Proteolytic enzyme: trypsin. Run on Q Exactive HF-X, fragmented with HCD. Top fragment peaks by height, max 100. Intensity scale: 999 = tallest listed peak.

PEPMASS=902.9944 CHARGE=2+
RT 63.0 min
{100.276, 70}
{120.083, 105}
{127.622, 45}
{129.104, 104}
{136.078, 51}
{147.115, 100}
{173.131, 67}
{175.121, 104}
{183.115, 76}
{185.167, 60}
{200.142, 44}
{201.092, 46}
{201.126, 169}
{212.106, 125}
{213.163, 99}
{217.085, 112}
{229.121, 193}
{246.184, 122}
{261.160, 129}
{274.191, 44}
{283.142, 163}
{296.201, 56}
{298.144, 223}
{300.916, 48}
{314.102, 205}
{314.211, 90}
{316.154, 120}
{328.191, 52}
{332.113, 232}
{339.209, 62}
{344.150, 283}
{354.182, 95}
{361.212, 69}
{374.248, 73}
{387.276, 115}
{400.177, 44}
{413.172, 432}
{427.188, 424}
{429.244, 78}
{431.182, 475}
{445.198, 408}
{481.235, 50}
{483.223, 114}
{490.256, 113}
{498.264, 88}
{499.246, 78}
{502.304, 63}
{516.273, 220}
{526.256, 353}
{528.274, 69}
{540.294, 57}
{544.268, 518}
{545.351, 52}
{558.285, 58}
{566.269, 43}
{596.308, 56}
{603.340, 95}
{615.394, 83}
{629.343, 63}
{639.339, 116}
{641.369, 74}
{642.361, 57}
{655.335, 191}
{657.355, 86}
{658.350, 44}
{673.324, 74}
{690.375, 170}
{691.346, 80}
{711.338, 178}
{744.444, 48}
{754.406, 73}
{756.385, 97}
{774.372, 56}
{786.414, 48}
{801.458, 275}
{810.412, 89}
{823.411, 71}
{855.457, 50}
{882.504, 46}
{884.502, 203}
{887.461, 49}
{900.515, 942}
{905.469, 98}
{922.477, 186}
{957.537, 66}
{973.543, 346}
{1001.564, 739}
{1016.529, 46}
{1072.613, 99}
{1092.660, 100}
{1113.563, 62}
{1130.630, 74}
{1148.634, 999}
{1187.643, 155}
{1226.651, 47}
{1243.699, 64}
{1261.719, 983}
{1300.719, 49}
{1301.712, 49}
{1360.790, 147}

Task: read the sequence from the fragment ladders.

The 2+ precursor ion, m/z 902.9944, has neutral mass 1803.974 Da.

Starting from water plus a proton (19.018), the y series reads from the C-terminus:
y1 147.115: +128.097 = K
y2 246.184: +99.069 = V
y3 361.212: +115.028 = D
y4 490.256: +129.044 = E
y5 603.340: +113.084 = L/I
y6 690.375: +87.035 = S
y8 900.515: +210.140 = a mass that would fit L/I + P
y9 1001.564: +101.049 = T
y10 1148.634: +147.070 = F
y11 1261.719: +113.085 = L/I
y12 1360.790: +99.071 = V
How far from the last y ion to MH+? 444.19 = a gap that this step does not resolve

The b ladder begins at 1.007 (a proton) and is read from the N-terminus:
b2 229.121: +228.114 = a mass that would fit D + L/I, or E + V
b3 344.150: +115.029 = D
b4 445.198: +101.048 = T
b5 544.268: +99.070 = V
b6 657.355: +113.087 = L/I
b8 905.469: +248.114 = a mass that would fit F + T

What the steps support is [228.114]DTVLFT[210.140]SLEDVK; they leave the rest open. L is written for L/I.

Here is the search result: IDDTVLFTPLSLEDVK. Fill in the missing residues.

ID accounts for the 228.114 gap (calc. 228.111).
PL accounts for the 210.140 gap (calc. 210.137).
The whole peptide comes to 1803.951 Da, against 1803.974 measured.

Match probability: 99%
Marked peaks:
| m/z | ion |
|---|---|
| 120.083 | Imm-F |
| 129.104 | y1-H2O |
| 147.115 | y1 |
| 185.167 | internal-VL-CO |
| 201.126 | a2 |
| 213.163 | internal-VL |
| 217.085 | internal-DT |
| 229.121 | b2 |
| 246.184 | y2 |
| 296.201 | internal-TVL-H2O |
| 314.102 | internal-DDT-H2O |
| 314.211 | internal-TVL |
| 316.154 | a3 |
| 332.113 | internal-DDT |
| 344.150 | b3 |
| 361.212 | y3 |
| 427.188 | b4-H2O |
| 431.182 | internal-DDTV |
| 445.198 | b4 |
| 490.256 | y4 |
| 516.273 | a5 |
| 526.256 | b5-H2O |
| 544.268 | b5 |
| 603.340 | y5 |
| 639.339 | b6-H2O |
| 655.335 | internal-PLSLED |
| 657.355 | b6 |
| 690.375 | y6 |
| 786.414 | b7-H2O |
| 882.504 | y8-H2O |
| 887.461 | b8-H2O |
| 900.515 | y8 |
| 905.469 | b8 |
| 1001.564 | y9 |
| 1130.630 | y10-H2O |
| 1148.634 | y10 |
| 1243.699 | y11-H2O |
| 1261.719 | y11 |
| 1360.790 | y12 |
Probably co-isolated: EKGFDFVVPNAAELDVATGELDIVR/3 at m/z 902.14, with y1 175.121, y2 274.191, y3 387.276, y4 502.304, y5 615.394, y7 801.458, b7 823.411, b8 922.477, y9 973.543, y10 1072.613, y11 1187.643, y12 1300.719